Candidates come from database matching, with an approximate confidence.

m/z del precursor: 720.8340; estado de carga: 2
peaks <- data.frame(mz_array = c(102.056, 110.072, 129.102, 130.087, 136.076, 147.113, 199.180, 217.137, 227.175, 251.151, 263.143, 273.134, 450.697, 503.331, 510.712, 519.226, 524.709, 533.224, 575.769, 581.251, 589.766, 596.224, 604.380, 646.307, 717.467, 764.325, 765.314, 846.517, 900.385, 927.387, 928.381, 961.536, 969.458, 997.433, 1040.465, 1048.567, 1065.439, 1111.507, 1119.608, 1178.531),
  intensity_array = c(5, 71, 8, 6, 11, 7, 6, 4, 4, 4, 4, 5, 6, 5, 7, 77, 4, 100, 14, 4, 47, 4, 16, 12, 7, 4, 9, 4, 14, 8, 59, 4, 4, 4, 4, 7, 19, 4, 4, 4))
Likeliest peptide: YERDSNYHLLM
Posterior probability: 0.98
Modified residues: none | Calculated mass: 1439.6503 Da | Error: +2.1 ppm | Bonds covered: 5 of 10 | Observed mass: 1439.653 Da | Peptide ends: one end was not made by the enzyme | Residues whose order the peaks leave open: Y1-N6
Assigned peaks: 102.056 (E immonium); 110.072 (H immonium); 136.076 (Y immonium); 199.180 (int. LL-CO); 227.175 (int. LL); 251.151 (int. HL); 263.143 (y(2)); 524.709 (b(8)-NH3(2+)); 533.224 (b(8)(2+)); 581.251 (b(9)-NH3(2+)); 589.766 (b(9)(2+)); 646.307 (b(10)(2+)); 765.314 (b(6)); 900.385 (a(7)); 928.381 (b(7)); 1065.439 (b(8)); 1178.531 (b(9))

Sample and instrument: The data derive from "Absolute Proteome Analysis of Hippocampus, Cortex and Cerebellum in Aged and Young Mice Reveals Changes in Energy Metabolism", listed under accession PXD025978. Species of origin: Mus musculus. Cleaved with trypsin. Spectra were recorded on Q Exactive HF using HCD fragmentation.